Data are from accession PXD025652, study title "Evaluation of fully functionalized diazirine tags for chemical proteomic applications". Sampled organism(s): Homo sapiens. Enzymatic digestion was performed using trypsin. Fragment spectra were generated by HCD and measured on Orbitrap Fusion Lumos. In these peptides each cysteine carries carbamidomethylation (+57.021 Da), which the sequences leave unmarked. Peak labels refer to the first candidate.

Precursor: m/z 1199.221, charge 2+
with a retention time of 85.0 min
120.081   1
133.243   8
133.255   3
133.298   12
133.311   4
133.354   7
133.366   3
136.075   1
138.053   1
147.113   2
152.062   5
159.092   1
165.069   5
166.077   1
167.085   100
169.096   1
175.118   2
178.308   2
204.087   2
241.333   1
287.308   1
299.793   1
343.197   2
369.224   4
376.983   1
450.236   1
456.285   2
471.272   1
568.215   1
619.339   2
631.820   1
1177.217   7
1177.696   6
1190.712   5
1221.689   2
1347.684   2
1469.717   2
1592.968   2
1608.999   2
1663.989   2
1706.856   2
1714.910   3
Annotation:
175.12 → y_1+ +R
369.22 → y_3+ +PP
1609.00 → y_14+
343.20 → b_4+
456.29 → b_5+ +L
619.34 → b_6+ +Y
1190.71 → precursor-NH3++
136.08 → imm(Y)
Ranked matches:
* TGLALYVAGLNALLLLLYRPPR (fairly confident)
Modifications: none; Molecular formula: C114H189N29O27; Theoretical neutral mass: 2396.4308 Da; Share of listed intensity explained: 10%; Bond coverage: 6 of 21; Source protein: Protein-S-isoprenylcysteine O-methyltransferase (ICMT, O60725); Location: 42-63; Precursor neutral mass: 2396.427 Da; Stretches of unproven order: T1-A4, V7-A8, G9-R19